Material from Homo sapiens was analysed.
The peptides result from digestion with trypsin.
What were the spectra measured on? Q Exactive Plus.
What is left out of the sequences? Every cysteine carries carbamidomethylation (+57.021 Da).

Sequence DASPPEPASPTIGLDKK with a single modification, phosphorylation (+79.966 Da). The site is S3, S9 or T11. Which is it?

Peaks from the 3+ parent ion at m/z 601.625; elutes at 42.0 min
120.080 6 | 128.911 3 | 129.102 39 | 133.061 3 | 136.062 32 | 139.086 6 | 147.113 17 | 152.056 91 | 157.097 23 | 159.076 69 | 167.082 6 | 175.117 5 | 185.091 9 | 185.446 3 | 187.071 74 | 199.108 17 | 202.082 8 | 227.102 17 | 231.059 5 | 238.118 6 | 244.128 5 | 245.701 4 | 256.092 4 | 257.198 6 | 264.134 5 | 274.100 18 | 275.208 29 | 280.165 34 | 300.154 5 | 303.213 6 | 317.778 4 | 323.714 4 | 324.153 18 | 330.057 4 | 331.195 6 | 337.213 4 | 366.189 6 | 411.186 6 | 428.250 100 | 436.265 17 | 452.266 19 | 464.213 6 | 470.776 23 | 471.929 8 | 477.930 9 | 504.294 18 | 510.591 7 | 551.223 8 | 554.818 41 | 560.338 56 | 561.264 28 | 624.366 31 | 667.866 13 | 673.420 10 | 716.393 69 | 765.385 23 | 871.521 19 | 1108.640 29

Answer: S9 (DASPPEPAS(+79.97)PTIGLDKK). Compatible with y8++ at 436.265 and y8 at 871.521: S9. Not compatible: T11. b3 at 274.100 and y14++ at 765.385 can be explained by S9 but not by S3.

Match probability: 0.99
Explained peaks: 187.071 is b2; 159.076 is a2; 716.393 is y14-H3PO4++; 560.338 is y5; 554.818 is y11-H3PO4++; 129.102 is y1-H2O; 275.208 is y2; 1108.640 is y11-H3PO4; 765.385 is y14++; 470.776 is y9-H3PO4++; 157.097 is int SP-CO; 871.521 is y8; 324.153 is int PPE; 274.100 is b3; 227.102 is int PE; 436.265 is y8++; 199.108 is int PT; 147.113 is y1; 667.866 is y13-H3PO4++; 673.420 is y6; 185.091 is int SP; 510.591 is y14+++; 257.198 is y2-H2O; 167.082 is int SP-H2O; 411.186 is int SPPE; 244.128 is int DK; 256.092 is b3-H2O; 337.213 is y6++